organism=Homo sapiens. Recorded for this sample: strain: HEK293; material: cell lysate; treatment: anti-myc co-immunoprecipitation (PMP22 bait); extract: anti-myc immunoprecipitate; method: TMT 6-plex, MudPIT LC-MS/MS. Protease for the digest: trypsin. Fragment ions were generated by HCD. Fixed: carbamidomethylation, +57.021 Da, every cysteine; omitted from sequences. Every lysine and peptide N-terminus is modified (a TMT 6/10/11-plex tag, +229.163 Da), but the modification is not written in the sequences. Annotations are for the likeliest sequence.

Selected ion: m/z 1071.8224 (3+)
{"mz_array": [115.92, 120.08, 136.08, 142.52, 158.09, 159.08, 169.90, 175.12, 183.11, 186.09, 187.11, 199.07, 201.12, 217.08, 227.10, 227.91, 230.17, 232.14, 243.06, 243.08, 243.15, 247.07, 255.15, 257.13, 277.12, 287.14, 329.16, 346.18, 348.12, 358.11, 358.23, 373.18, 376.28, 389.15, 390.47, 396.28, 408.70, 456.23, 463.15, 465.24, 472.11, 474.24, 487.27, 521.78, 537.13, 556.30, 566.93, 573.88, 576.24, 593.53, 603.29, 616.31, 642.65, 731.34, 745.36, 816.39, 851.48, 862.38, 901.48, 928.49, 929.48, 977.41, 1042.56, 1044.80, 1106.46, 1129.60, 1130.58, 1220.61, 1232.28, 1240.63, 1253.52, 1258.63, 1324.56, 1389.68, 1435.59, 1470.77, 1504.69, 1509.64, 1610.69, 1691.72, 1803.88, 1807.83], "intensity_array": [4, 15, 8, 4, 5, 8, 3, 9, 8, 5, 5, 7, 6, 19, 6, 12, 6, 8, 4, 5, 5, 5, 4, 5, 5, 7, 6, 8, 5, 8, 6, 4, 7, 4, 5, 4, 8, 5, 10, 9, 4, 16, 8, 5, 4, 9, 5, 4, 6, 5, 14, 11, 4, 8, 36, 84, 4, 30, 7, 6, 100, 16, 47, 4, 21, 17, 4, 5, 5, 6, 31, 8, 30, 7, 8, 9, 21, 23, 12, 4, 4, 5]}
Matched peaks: y1 +R at 175.12; y2 +G at 232.14; y3 +N at 346.18; y4 +Q at 474.24; y5 +E at 603.29; y6 +Q at 731.34; y7 +M at 862.38; y8 +D at 977.41; y9 +E at 1106.46; y10 +F at 1253.52; y11 +A at 1324.56; y13 +GQ at 1509.64; y14 +T at 1610.69; b1 +Q at 358.23; b2 +E at 487.27; b3 +E at 616.31; b4 +E at 745.36; b5 +A at 816.39; b6 +L at 929.48; b7 +L at 1042.56; b8 +S at 1129.60; b9 +E at 1258.63; b10 +M at 1389.68; b11 +D at 1504.69; y1-NH3 at 158.09; y3-NH3 at 329.16; y4-H2O at 456.23; y12-NH3 at 1435.59; b9-H2O at 1240.63; a6 at 901.48; TG internal at 159.08; LS-H2O internal at 183.11; GQ internal at 186.09; SE-H2O internal at 199.07; LS internal at 201.12; SE internal at 217.08; MD internal at 247.07; GQA internal at 257.13; FE internal at 277.12; TGQ internal at 287.14; SEM internal at 348.12; MQE internal at 389.15; SEMD internal at 463.15; immonium F at 120.08; intact tag at 230.17
Peptide: QEEEALLSEMDVTGQAFEDMQEQNGR
Reliability: 0.99
Other possibilities: nothing close
Chemical formula: C129[13C]4H210N35[15N]O52S2 | Theoretical neutral mass: 3212.4441 Da | Precursor mass error: +0.4 ppm | Intensity explained: 78% | Bond coverage: 24 of 25 | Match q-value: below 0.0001 | Protein match: E3 ubiquitin-protein ligase BRE1B (RNF40, O75150) | Residues: 749-774 | Neutral mass: 3212.445 Da